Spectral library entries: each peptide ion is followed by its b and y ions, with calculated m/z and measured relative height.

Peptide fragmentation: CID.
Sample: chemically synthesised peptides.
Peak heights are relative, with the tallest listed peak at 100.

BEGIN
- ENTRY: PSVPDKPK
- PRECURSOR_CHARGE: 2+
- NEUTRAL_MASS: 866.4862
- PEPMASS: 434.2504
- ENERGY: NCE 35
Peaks
185.092, 13 b2
244.166, 4 y2
284.160, 19 b3
292.674, 2 y5(2+)
342.208, 4 y6(2+)
372.261, 12 y3
381.213, 1 b4
385.724, 2 y7(2+)
487.287, 1 y4
496.240, 9 b5
584.340, 100 y5
624.335, 2 b6
683.409, 18 y6
770.441, 10 y7
END

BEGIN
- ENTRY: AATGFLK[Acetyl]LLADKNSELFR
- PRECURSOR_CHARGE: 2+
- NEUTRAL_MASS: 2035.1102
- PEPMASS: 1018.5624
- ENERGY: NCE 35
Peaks
322.187, 2 y2
435.271, 8 y3
448.219, 3 b5
514.811, 2 b10(2+)
561.303, 5 b6
564.314, 4 y4
572.324, 1 b11(2+)
651.346, 12 y5
653.362, 2 y11(2+)
731.409, 10 b7
738.414, 10 y12(2+)
765.389, 30 y6
794.956, 12 y13(2+)
844.493, 14 b8
868.491, 15 y14(2+)
893.484, 85 y7
897.001, 15 y15(2+)
947.525, 29 y16(2+)
957.577, 14 b9
983.044, 6 y17(2+)
1008.511, 47 y8
1028.614, 5 b10
1079.548, 100 y9
1143.641, 9 b11
1192.632, 89 y10
1271.736, 2 b12
1305.716, 79 y11
1385.779, 6 b13
1472.811, 2 b14
1475.822, 36 y12
1588.906, 14 y13
1601.853, 6 b15
1714.937, 2 b16
1735.974, 2 y14
1792.996, 2 y15
1862.006, 3 b17
END

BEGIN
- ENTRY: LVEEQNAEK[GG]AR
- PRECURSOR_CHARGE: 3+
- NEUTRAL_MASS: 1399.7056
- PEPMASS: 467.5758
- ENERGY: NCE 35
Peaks
175.119, 1 y1
213.160, 16 b2
246.156, 3 y2
342.202, 2 b3
344.690, 2 y5(2+)
401.712, 2 y6(2+)
488.294, 6 y3
530.263, 4 y8(2+)
578.286, 3 b9(2+)
594.784, 100 y9(2+)
599.304, 2 b5
617.337, 7 y4
644.318, 16 y10(2+)
688.374, 2 y5
713.346, 2 b6
802.417, 1 y6
END

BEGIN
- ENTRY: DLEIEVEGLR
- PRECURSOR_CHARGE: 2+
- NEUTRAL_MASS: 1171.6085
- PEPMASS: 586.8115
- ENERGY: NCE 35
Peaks
175.119, 4 y1
229.118, 44 b2
288.203, 3 y2
345.224, 25 y3
358.161, 37 b3
408.235, 3 y7(2+)
471.245, 29 b4
472.756, 9 y8(2+)
474.267, 2 y4
529.298, 4 y9(2+)
573.336, 35 y5
600.288, 7 b5
699.356, 2 b6
702.378, 85 y6
815.462, 48 y7
828.399, 12 b7
944.505, 100 y8
998.504, 8 b9
END

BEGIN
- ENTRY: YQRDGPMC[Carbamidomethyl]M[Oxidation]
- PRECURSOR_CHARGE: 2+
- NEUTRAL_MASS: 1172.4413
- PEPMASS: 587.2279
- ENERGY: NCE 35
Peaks
166.053, 3 y1
292.129, 31 b2
326.084, 66 y2
424.690, 1 b7(2+)
448.230, 44 b3
457.124, 8 y3
504.705, 18 b8(2+)
505.696, 14 y8(2+)
554.177, 38 y4
563.257, 36 b4
611.199, 29 y5
620.279, 35 b5
717.331, 8 b6
726.226, 32 y6
848.372, 97 b7
882.327, 100 y7
1008.403, 57 b8
1010.385, 3 y8
END